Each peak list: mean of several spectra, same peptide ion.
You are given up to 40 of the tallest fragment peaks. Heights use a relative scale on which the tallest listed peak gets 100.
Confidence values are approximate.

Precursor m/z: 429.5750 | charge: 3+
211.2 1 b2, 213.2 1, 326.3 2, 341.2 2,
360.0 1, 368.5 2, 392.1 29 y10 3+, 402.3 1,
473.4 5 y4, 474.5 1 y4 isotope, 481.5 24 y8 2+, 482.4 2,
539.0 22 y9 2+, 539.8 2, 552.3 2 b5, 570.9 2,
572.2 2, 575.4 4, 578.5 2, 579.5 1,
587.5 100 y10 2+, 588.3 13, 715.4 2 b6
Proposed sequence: LPDPEYVARVK - 0.99
Formula: C59H95N15O17; Protein match: Phenylalanine--tRNA ligase alpha subunit (frs2, O42870); Position in protein: 287-297; Order not shown by the fragments: P4-E5, A8-K11

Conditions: Organism(s): Schizosaccharomyces pombe. Fragment ions were generated by CID. Fragments were measured at unit resolution, so match them within 0.5 m/z.